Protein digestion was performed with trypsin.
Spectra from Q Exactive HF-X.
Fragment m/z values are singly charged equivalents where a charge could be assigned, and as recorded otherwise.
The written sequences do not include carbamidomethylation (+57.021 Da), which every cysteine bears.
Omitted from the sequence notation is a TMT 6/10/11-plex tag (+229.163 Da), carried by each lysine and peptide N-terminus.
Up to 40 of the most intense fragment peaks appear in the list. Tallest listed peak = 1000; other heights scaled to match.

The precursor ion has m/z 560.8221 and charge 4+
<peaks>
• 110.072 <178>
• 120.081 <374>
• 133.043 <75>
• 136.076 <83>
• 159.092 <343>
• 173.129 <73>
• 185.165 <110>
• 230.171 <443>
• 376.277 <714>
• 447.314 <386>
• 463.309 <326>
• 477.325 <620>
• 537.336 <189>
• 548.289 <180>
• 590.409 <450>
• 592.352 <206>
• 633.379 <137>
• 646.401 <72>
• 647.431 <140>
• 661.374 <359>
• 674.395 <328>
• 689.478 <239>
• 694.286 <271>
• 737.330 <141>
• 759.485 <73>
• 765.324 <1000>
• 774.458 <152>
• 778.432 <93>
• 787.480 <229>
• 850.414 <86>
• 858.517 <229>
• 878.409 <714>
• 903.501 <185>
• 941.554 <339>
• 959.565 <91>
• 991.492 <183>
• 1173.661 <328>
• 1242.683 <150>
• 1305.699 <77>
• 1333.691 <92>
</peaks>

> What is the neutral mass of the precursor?
2239.259 Da, the result of (m/z minus 1.00728) times 4.

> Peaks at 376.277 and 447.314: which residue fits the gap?
Subtraction gives 71.037, which matches the residue mass of alanine (A) (71.037).

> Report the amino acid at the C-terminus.
Residue: lysine (K).

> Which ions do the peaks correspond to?
ion	m/z
y_1+ +K	376.28
y_2+ +A	447.31
y_4+ +SL	647.43
b_3+ +AVH	537.34
b_4+ +H	674.40
b_5+ +L	787.48
b_6+ +A	858.52
b_7+ +T	959.57
b_9+ +VD	1173.66
b_10+ +C	1333.69
b_7-H2O+	941.55
a_4+	646.40
a_5+	759.49
a_10+	1305.70
imm(H)	110.07
imm(F)	120.08
imm(C(cam))	133.04
cleaved tag	230.17

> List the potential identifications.
AVHHLATVDCIFSLAK (0.99)

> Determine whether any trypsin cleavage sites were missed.
Missed cleavages: none.

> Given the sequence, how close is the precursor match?
We calculate m/z 560.8211, so the error is +1.8 ppm.

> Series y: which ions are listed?
y1, y2 and y4.